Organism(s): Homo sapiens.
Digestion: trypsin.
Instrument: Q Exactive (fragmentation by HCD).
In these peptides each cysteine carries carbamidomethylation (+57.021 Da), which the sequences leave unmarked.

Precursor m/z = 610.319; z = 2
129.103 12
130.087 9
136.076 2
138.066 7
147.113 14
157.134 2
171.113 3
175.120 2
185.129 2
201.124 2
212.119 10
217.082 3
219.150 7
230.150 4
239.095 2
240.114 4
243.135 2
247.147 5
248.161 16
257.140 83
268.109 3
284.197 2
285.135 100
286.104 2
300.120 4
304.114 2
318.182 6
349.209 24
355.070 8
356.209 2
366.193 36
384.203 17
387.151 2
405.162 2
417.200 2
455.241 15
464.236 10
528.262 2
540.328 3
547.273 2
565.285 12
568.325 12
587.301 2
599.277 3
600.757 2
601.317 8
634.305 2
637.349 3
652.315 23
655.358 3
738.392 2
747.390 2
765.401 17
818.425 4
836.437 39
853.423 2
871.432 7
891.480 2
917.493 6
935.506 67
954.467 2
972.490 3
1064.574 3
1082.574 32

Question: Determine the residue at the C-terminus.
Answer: That is lysine (K).

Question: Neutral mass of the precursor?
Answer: 1218.623 Da. Working: subtract the proton mass 1.00728 from the m/z, then multiply by 2.

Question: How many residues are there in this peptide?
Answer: 11 residues.

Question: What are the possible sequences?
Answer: HFVALSTN[+0.9840]TTK (prob. 0.99)

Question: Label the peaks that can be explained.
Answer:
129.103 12 y1-H2O
130.087 9 y1-NH3
136.076 2 ?
138.066 7 ?
147.113 14 y1
157.134 2 int(AL-CO)
171.113 3 int(VA)
175.120 2 ?
185.129 2 int(AL)
201.124 2 int(LS)
212.119 10 ?
217.082 3 int(TN[+0.9840])
219.150 7 ?
230.150 4 y2-H2O
239.095 2 ?
240.114 4 ?
243.135 2 ?
247.147 5 ?
248.161 16 y2
257.140 83 a2
268.109 3 ?
284.197 2 int(VAL)
285.135 100 b2
286.104 2 int(STN[+0.9840]-H2O)
300.120 4 ?
304.114 2 int(STN[+0.9840])
318.182 6 int(FVA)
349.209 24 y3
355.070 8 ?
356.209 2 a3
366.193 36 b3-H2O
384.203 17 b3
387.151 2 ?
405.162 2 int(STN[+0.9840]T)
417.200 2 int(LSTN[+0.9840])
455.241 15 b4
464.236 10 y4
528.262 2 b10-H2O^2
540.328 3 a5
547.273 2 y5-H2O
565.285 12 y5
568.325 12 b5
587.301 2 ?
599.277 3 ?
600.757 2 ?
601.317 8 precursor-H2O^2
634.305 2 y6-H2O
637.349 3 b6-H2O
652.315 23 y6
655.358 3 b6
738.392 2 b7-H2O
747.390 2 y7-H2O
765.401 17 y7
818.425 4 y8-H2O
836.437 39 y8
853.423 2 b8-H2O
871.432 7 b8
891.480 2 ?
917.493 6 y9-H2O
935.506 67 y9
954.467 2 b9-H2O
972.490 3 ?
1064.574 3 ?
1082.574 32 y10

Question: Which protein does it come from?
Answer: Glucose-6-phosphate isomerase (GPI, P06744), residues 242 to 252.